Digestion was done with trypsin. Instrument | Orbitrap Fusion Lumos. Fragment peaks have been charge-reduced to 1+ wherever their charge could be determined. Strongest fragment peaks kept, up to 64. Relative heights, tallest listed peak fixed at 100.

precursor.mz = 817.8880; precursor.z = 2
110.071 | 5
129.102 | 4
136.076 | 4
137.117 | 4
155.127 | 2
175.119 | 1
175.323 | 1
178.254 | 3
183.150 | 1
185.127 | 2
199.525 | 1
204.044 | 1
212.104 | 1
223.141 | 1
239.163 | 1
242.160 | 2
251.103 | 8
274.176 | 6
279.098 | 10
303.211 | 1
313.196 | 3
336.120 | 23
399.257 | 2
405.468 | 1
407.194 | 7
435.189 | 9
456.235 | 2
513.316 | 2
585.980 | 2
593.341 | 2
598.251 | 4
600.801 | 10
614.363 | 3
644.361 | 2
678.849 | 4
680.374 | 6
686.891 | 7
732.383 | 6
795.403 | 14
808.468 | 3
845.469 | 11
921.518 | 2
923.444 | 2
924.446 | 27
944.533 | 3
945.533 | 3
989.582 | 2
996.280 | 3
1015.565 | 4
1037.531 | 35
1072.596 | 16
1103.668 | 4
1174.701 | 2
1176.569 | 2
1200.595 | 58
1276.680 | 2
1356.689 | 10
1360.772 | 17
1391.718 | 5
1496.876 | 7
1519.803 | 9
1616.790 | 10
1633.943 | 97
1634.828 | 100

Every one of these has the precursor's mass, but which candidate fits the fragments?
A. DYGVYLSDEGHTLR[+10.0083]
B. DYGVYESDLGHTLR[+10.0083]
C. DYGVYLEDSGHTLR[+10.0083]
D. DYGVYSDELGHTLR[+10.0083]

Option C: DYGVYLEDSGHTLR[+10.0083]. For the b and y ions, the match counts are 13 for A, 12 for B, 15 for C and 12 for D.

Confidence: 0.99
Assigned peaks: 185.127 is y1, 399.257 is y3, 593.341 is y5, 680.374 is y6, 795.403 is y7, 924.446 is y8, 1037.531 is y9, 1200.595 is y10, 600.801 is y10++, 1356.689 is y12, 678.849 is y12++, 279.098 is b2, 336.120 is b3, 435.189 is b4, 598.251 is b5, 251.103 is a2, 407.194 is a4, 110.071 is imm. H, 136.076 is imm. Y